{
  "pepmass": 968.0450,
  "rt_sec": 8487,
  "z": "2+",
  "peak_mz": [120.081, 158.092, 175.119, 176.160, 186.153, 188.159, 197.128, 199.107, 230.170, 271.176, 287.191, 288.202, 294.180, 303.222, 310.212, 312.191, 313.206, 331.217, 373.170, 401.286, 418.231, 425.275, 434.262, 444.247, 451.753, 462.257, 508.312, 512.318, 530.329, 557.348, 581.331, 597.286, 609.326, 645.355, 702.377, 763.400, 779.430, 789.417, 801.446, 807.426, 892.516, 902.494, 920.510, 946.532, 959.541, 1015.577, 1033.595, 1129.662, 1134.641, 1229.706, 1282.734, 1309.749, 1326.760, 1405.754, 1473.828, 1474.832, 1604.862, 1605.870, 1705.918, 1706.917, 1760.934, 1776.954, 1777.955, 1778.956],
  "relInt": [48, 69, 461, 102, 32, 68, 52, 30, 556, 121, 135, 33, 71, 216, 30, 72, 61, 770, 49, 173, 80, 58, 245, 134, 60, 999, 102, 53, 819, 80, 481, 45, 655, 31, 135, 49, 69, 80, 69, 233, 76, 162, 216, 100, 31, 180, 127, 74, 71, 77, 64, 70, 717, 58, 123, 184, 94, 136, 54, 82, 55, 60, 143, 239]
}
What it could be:
- [TMT6plex]-TMFPTILTVGDELIR	confident
Modified residues: a TMT 6/10/11-plex tag on the N-terminus
Formula: C85[13C]4H148N19[15N]O25S
Calculated mass: 1934.0750 Da
Precursor mass error: +0.2 ppm
Share of listed intensity explained: 83%
Protein match: Probable cytochrome P450 6a20 (Cyp6a20, Q9V773)
Precursor neutral mass: 1934.075 Da
Order not shown by the fragments: none
Marked peaks:
ion	m/z
imm(F)	120.081
y1-NH3	158.092
y1	175.119
internal-PT	199.107
whole tag	230.170
y2-NH3	271.176
y2	288.202
internal-PTI-H2O	294.180
a1	303.222
internal-PTI	312.191
b1	331.217
internal-TVGD	373.170
y3	401.286
internal-PTIL	425.275
a2	434.262
b2-H2O	444.247
y8(2+)	451.753
b2	462.257
y4-H2O	512.318
y4	530.329
a3	581.331
b3	609.326
y5	645.355
y6	702.377
a5	779.430
b5-H2O	789.417
y7	801.446
b5	807.426
a6	892.516
y8	902.494
b6	920.510
y9	1015.577
b7	1033.595
b8	1134.641
y11	1229.706
y12	1326.760
b11	1405.754
y13	1473.828
y13 isotope	1474.832
y14	1604.862
y14 isotope	1605.870

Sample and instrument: Material from Drosophila melanogaster was analysed. Conditions of this sample: run type: fraction series; strain: w1118; material: thorax (skeletal muscle), male; mixed conditions: age 1 week and 8 weeks; fraction: 9. The sample was digested using trypsin. Instrument used: Orbitrap Fusion. Fragmentation used: HCD.